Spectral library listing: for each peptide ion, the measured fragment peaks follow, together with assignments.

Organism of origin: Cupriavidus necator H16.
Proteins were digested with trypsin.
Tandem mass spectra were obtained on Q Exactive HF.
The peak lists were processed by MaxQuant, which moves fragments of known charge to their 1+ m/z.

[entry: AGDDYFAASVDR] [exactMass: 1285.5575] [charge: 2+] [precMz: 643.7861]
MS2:
(101.018,17%)
(101.071,19%) a2
(110.071,5%)
(112.087,8%) immonium R-NH3
(119.049,6%)
(120.081,31%) immonium F
(129.066,42%) b2
(129.102,9%)
(136.076,79%) immonium Y
(141.065,11%)
(158.056,4%)
(158.093,8%) y1-NH3
(159.113,4%)
(169.098,4%)
(171.113,6%)
(171.149,4%)
(172.108,9%)
(173.056,9%) GD internal
(175.119,92%) y1
(185.165,9%)
(191.118,4%) FA-CO internal
(207.112,9%)
(212.103,10%) AAS-H2O internal
(213.161,5%)
(214.101,51%)
(219.113,12%) FA internal
(230.114,4%) AAS internal
(231.062,9%) DD internal
(235.108,5%)
(242.096,18%)
(243.687,4%)
(244.093,42%) b3
(247.108,7%)
(251.103,15%) DY-CO internal
(273.120,15%) y2-NH3
(279.098,11%) DY internal
(283.144,10%) YF-CO internal
(288.083,21%) GDD internal
(290.148,13%) y2
(301.190,5%)
(311.136,7%) YF internal
(313.115,6%)
(314.097,4%)
(341.109,7%) b4-H2O
(359.121,28%) b4
(362.134,10%)
(389.214,6%) y3
(405.138,6%)
(423.150,7%)
(461.168,6%)
(476.176,8%)
(476.245,25%) y4
(477.165,12%)
(494.190,11%)
(547.284,51%) y5
(618.321,92%) y6
(623.245,5%)
(670.618,4%)
(765.388,100%) y7
(928.443,19%) y8
(981.512,8%)
(1043.471,14%) y9
(1072.958,4%)
(1239.339,5%)
Conf.: secure, 99%

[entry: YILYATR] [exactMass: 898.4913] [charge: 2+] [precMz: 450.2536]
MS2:
(102.055,5%)
(110.072,7%)
(115.087,4%)
(119.049,5%)
(120.081,8%)
(121.516,2%)
(129.102,10%)
(130.086,3%)
(136.076,100%) immonium Y
(141.102,2%)
(147.113,4%)
(154.042,2%)
(158.093,6%) y1-NH3
(171.112,3%)
(175.119,21%) y1
(201.124,3%)
(211.376,8%)
(224.761,2%)
(249.098,2%)
(249.160,48%) a2
(249.186,4%)
(259.139,5%) y2-NH3
(276.168,3%) y2
(277.122,3%)
(277.154,11%) b2
(294.179,2%)
(324.693,2%)
(330.180,2%) y3-NH3
(347.204,7%) y3
(406.651,2%)
(510.267,11%) y4
(590.525,2%)
(623.352,38%) y5
(736.434,3%) y6
(751.063,3%)
Conf.: secure, 99%